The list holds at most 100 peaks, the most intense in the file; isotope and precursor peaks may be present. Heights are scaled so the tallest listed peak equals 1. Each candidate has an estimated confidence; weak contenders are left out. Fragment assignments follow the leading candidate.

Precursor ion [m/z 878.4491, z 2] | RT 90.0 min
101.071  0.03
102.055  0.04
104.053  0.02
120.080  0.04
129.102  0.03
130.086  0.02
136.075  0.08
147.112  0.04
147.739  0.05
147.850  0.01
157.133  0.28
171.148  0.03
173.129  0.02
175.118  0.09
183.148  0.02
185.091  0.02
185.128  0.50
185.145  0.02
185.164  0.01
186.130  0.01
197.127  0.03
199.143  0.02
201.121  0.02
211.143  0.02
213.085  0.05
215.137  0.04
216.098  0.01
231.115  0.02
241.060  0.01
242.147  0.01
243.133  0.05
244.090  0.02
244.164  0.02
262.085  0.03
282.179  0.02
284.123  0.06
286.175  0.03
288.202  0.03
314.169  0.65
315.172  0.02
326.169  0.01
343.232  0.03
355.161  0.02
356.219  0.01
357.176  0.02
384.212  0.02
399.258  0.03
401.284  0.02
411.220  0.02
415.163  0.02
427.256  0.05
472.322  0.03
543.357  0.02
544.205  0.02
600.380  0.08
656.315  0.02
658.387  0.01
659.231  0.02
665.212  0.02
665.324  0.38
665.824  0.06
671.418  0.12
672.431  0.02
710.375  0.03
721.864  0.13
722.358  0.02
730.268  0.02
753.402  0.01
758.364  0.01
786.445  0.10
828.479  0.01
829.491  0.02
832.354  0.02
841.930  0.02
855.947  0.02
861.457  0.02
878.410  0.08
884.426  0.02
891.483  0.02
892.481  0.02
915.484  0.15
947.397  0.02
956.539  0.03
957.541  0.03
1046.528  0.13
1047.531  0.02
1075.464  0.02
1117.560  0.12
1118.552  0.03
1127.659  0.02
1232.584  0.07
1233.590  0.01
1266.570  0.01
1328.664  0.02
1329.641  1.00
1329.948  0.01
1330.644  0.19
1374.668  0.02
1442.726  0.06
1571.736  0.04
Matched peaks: 175.118 is y1 | 288.202 is y2 | 401.284 is y3 | 472.322 is y4 | 543.357 is y5 | 600.380 is y6 | 671.418 is y7 | 786.445 is y8 | 915.484 is y9 | 1046.528 is y10 | 1117.560 is y11 | 1232.584 is y12 | 1329.641 is y13 | 665.324 is y13^2 | 1442.726 is y14 | 721.864 is y14^2 | 185.128 is b2 | 314.169 is b3 | 427.256 is b4 | 710.375 is b7 | 656.315 is y13-H2O^2 | 1266.570 is b13-H2O | 157.133 is a2 | 286.175 is a3 | 399.258 is a4 | 183.148 is int. LP-CO | 185.091 is int. PD-CO | 211.143 is int. LP | 213.085 is int. PD | 215.137 is int. IE-CO | 243.133 is int. IE | 244.090 is int. N[Deamidated]AG | 284.123 is int. PDA | 326.169 is int. LPD | 356.219 is int. IEL | 415.163 is int. PDAM | 544.205 is int. PDAME | 659.231 is int. PDAMEN[Deamidated] | 102.055 is imm(E) | 104.053 is imm(M) | 186.130 is b2+i | 315.172 is b3+i | 665.824 is y13^2+i | 1047.531 is y10+i | 1233.590 is y12+i | 1330.644 is y13+i
Best hit: AIELPDAMEN[Deamidated]AGAALIR, probability 99%
Chemical formula: C75H126N20O26S
Explained intensity: 80%
Backbone bonds with an ion: 15 of 16
Organism: Marchantia polymorpha
Observed mass: 1754.884 Da
Order not fixed by the main ion series: A1-I2

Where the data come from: The sample analysed here came from Marchantia polymorpha. Conditions of this sample: run type: fraction series; material: thallus with rhizoids; pooled conditions: Tak-1, Tak-2, Mpfer-1, Mpmri-1; extract: strong cation exchange fractionation; fraction: SCX fraction 5. Digestion of the proteins employed trypsin. Acquired on Q Exactive Plus with HCD.